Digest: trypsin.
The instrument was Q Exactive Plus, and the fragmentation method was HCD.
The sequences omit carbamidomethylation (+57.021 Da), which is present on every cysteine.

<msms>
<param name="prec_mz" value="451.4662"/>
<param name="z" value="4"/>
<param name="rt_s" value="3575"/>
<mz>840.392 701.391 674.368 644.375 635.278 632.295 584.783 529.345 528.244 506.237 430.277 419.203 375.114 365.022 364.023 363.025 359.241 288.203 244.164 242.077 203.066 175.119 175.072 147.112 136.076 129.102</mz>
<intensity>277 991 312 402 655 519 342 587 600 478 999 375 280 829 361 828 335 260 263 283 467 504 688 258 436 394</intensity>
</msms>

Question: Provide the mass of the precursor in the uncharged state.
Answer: Mass (neutral) 1801.836 Da, computed as (m/z − 1.00728) × 4.

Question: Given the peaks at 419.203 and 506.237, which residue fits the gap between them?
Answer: Gap 87.034: serine (S), residue mass 87.032.

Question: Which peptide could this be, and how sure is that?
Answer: RFDSELSQAHEEAQR [confident]

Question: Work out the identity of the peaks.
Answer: b5 (635.278); y9^2 (528.244); y5 (632.295); y1 (175.119); b4 (506.237); b3 (419.203); y10^2 (584.783); y7 (840.392)
Likely interfering peptide: DSGDVAALR, 2+, precursor 452.23. Ions: b2 (203.066); y2 (288.203); y3 (359.241); b4 (375.114); y4 (430.277); y5 (529.345); y7 (701.391)